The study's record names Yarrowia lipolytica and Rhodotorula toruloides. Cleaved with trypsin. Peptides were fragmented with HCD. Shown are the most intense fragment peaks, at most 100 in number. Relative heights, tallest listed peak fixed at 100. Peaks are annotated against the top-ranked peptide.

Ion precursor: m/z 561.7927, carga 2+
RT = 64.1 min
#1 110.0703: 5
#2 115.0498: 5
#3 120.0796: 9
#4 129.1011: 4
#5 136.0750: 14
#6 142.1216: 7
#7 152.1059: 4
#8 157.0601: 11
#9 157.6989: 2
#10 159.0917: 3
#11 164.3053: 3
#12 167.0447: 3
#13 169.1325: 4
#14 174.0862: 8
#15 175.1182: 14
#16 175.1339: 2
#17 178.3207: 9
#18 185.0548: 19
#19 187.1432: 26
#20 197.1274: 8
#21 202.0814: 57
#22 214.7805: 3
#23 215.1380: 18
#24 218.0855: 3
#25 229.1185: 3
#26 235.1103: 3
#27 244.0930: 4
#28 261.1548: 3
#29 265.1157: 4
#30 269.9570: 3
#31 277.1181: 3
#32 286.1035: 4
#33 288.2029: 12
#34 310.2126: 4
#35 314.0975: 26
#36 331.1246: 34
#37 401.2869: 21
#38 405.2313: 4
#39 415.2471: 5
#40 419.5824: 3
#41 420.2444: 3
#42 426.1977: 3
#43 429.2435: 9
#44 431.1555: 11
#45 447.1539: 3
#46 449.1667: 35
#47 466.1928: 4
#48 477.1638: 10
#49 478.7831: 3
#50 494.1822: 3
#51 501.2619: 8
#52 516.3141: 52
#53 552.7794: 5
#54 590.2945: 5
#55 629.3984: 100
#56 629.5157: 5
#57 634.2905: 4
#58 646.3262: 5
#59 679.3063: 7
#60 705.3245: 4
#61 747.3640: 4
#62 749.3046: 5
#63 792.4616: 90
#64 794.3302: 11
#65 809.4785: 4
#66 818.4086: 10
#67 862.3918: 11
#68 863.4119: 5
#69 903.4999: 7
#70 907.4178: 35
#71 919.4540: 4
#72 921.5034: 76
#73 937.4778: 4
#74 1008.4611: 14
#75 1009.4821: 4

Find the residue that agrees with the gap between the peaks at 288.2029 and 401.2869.
Taking the difference yields 113.0840, in agreement with leucine or isoleucine (L/I), residue mass 113.0841.

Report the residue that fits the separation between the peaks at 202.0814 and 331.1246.
The gap comes to 129.0432. The residue that fits is glutamate (E), residue mass 129.0426.

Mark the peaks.
  136.0750 immonium Y
  174.0862 a2
  175.1182 y1
  185.0548 b2-NH3
  202.0814 b2
  229.1185 int LD
  244.0930 int NE
  288.2029 y2
  314.0975 b3-NH3
  331.1246 b3
  401.2869 y3
  477.1638 b4-NH3
  516.3141 y4
  629.3984 y5
  792.4616 y6
  903.4999 y7-H2O
  921.5034 y7

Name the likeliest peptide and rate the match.
SNEYLDILR (high, 99%)

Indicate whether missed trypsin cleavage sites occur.
Count: 0.

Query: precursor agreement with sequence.
Calculation gives m/z 561.7931, hence an error of -0.7 ppm.